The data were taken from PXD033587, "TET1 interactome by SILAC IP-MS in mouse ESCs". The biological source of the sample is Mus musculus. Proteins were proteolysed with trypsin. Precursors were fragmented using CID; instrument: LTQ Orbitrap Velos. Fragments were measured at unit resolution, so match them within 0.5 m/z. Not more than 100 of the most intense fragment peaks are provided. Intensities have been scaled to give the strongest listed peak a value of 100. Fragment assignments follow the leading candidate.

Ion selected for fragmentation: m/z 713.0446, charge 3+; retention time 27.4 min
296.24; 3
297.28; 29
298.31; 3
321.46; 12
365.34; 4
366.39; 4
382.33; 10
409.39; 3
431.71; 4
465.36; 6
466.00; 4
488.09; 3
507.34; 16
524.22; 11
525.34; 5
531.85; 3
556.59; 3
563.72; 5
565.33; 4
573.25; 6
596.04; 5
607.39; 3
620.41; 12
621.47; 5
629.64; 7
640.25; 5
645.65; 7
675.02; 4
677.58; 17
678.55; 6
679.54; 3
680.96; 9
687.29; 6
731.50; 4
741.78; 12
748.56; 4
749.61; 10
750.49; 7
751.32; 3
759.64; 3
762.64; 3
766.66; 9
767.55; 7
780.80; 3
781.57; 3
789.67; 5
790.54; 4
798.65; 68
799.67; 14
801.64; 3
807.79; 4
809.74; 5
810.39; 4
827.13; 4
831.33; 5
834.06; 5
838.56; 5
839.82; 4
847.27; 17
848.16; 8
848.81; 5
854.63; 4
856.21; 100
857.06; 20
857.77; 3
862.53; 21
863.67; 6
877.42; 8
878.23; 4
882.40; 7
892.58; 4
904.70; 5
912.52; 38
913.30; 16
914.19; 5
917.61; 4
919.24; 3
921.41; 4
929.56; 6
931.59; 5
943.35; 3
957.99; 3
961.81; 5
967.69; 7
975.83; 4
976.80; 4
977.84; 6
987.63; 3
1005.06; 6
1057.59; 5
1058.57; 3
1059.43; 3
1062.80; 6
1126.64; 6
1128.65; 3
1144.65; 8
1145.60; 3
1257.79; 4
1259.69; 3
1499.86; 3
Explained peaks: 321.46 = y2 | 507.34 = y4 | 620.41 = y5 | 749.61 = y6 | 862.53 = y7 | 531.85 = y9++ | 596.04 = y10++ | 677.58 = y11++ | 741.78 = y12++ | 798.65 = y13++ | 856.21 = y14++ | 912.52 = y15++ | 1005.06 = y17++ | 524.22 = b5-H2O | 847.27 = y14-H2O++ or y14-NH3++ | 621.47 = y5 isotope | 863.67 = y7 isotope
Call: QGQIDNQYQSLLELGEK(+8)R(+10) [0.99]
Calculated monoisotopic mass: 2136.0930 Da | Backbone bonds with an ion: 13 of 17 | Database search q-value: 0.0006 | Neutral mass: 2136.112 Da | Order taken from the database: G2-Q3, S10-L11, G15-E16, K17-R18